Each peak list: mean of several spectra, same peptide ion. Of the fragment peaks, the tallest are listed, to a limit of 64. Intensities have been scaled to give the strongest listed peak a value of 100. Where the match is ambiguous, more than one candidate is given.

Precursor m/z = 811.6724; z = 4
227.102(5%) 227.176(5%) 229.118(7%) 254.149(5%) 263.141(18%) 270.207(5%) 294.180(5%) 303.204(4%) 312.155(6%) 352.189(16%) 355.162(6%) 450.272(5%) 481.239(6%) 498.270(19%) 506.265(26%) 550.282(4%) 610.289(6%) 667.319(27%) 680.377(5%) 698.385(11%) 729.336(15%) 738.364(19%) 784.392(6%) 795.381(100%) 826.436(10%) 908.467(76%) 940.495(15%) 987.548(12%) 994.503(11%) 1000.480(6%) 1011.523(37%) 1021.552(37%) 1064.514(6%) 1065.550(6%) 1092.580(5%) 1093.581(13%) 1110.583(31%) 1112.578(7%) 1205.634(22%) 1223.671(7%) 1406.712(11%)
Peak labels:
- int II, 227.18
- int VE, 229.12
- y3, 303.20
- y4, 450.27
- b5-NH3, 481.24
- b5, 498.27
- y5, 610.29
- y6, 667.32
- b7-H2O, 680.38
- b7, 698.39
- y7, 738.36
- y8, 795.38
- b9, 826.44
- y9, 908.47
- b10, 940.50
- b11-NH3, 994.50
- b11, 1011.52
- y10, 1021.55
- b12-H2O, 1092.58
- b12-NH3, 1093.58
- b12, 1110.58
- b13, 1223.67
- y14, 1406.71
Proposed peptide: LGNNVSIGANAVIESGVELGDNVIIGAGC[Carbamidomethyl]FVGK
Estimated probability: 0.99
Runners-up: n/a
Intensity explained: 73%

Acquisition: Taxon: Escherichia coli. Frag. method: HCD.